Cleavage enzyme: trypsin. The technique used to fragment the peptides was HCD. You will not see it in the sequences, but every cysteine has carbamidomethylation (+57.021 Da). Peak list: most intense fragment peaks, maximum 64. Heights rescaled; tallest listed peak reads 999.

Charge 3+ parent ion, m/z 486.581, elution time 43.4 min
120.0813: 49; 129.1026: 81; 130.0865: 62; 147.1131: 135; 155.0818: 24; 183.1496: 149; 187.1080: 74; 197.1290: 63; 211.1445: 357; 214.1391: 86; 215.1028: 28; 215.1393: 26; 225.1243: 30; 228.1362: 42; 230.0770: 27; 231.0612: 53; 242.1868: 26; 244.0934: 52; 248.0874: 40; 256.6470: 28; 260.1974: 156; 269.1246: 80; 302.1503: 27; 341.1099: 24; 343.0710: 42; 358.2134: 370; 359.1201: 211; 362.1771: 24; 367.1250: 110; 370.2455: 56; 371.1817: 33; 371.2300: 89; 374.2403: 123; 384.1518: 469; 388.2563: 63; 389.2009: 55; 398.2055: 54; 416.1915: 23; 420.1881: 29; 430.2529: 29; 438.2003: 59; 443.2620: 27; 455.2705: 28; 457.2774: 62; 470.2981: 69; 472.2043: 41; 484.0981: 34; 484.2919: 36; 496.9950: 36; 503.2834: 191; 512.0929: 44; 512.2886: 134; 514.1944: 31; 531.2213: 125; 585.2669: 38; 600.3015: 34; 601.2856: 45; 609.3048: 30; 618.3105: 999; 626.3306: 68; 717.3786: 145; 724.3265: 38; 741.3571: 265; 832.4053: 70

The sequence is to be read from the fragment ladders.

For precursor m/z 486.581 and charge 3+: neutral mass 1456.721 Da.

y series, read from the C-terminus, starting from water plus a proton (19.018):
y1 147.1131: +128.0953 = K
y2 260.1974: +113.0843 = L/I
y3 388.2563: +128.0589 = Q
y4 503.2834: +115.0271 = D
y5 618.3105: +115.0271 = D
y6 717.3786: +99.0681 = V
y7 832.4053: +115.0267 = D
From the last y ion to the whole peptide (MH+): 625.32 = an unread stretch

b series, read from the N-terminus, beginning at a proton (1.007):
b2 211.1445: +210.1372 = a gap that may be L/I + P (this step gives no order)
b3 358.2134: +147.0689 = F
b4 455.2705: +97.0571 = P
b5 512.2886: +57.0181 = G
b6 626.3306: +114.0420 = N
b7 741.3571: +115.0265 = D

Putting the steps together: (210.1372 Da)FPGNDVDDQLK. This is not a full sequence. I and L are not distinguished.

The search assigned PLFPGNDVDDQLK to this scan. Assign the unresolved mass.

The gap of 210.1372 is PL, calculated 210.137.
The whole peptide comes to 1456.720 Da, against 1456.721 measured.

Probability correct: 99%
Explained peaks:
mz,ion
120.0813,Imm-F
129.1026,y(1)-H2O
130.0865,y(1)-NH3
147.1131,y(1)
155.0818,internal PG
183.1496,a(2)
187.1080,internal DV-CO
211.1445,b(2)
215.1028,internal DV
230.0770,internal ND
231.0612,internal DD
242.1868,y(2)-H2O
244.0934,internal DQ
260.1974,y(2)
269.1246,internal PGN
302.1503,internal FPG
358.2134,b(3)
359.1201,internal DDQ
370.2455,y(3)-H2O
371.2300,y(3)-NH3
384.1518,internal PGND
388.2563,y(3)
416.1915,internal FPGN
455.2705,b(4)
472.2043,internal DDQL
484.2919,a(5)
503.2834,y(4)
512.2886,b(5)
600.3015,y(5)-H2O
601.2856,y(5)-NH3
609.3048,b(6)-NH3
618.3105,y(5)
626.3306,b(6)
717.3786,y(6)
724.3265,b(7)-NH3
741.3571,b(7)
832.4053,y(7)